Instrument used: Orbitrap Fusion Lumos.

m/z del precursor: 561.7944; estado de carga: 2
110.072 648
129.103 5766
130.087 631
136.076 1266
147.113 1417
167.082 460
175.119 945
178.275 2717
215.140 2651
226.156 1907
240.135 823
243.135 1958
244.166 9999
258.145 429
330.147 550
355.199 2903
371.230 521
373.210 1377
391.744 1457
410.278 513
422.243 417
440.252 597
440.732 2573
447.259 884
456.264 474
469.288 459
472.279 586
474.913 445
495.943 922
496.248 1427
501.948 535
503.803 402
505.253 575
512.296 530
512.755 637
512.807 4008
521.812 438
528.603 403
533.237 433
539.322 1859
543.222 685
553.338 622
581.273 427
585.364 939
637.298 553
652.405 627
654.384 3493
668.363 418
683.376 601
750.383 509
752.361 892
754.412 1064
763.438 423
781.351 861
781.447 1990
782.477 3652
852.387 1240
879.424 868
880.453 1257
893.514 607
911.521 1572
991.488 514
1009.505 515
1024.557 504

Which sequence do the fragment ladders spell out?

Given a precursor m/z of 561.7944 and a charge of 2+, the neutral mass equals 1121.574 Da.

y ions in order from the C-terminus, measured from water plus a proton (19.018):
y1 147.113: +128.095 = K
y2 244.166: +97.053 = P
y3 373.210: +129.044 = E
y4 472.279: +99.069 = V
y5 585.364: +113.085 = L/I
y6 752.361: +166.997 = S(+79.97)
y7 880.453: +128.092 = K
y8 1009.505: +129.052 = E
Step from the last y ion to MH+: 113.08 = L/I

b ladder (N-terminus first), start = proton (1.007):
b2 243.135: +242.128 = a gap that could be E + L/I, or K + N
b3 371.230: +128.095 = K
b(n) 750.383: +379.153 = residues left unassigned
b(n) 879.424: +129.041 = E
Remaining mass between the last b ion and MH+ - H2O: 225.15 = a gap that could be K + P

The spectrum is assigned to IEKS[Phospho]LVEPK, calculated mass 1121.573 Da. These steps cannot tell L from I.

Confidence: 0.99
Peak identities:
ion	m/z
y1	147.113
y2	244.166
y3	373.210
y4	472.279
y5	585.364
y6	752.361
y7	880.453
y7²⁺	440.732
y8	1009.505
y8²⁺	505.253
b2	243.135
b3	371.230
b6	750.383
b7	879.424
y1-H2O	129.103
y1-NH3	130.087
y2-H2O	226.156
y3-H2O	355.199
y6-H3PO4	654.384
y7-H3PO4	782.477
y7-H3PO4²⁺	391.744
y8-H3PO4	911.521
y8-H2O	991.488
y8-H3PO4²⁺	456.264
y8-H2O²⁺	496.248
b4-H3PO4	440.252
b5-H3PO4	553.338
b6-H3PO4	652.405
b7-H3PO4	781.447
a2	215.140
p-H3PO4²⁺	512.807
int. EK-H2O	240.135
int. EK	258.145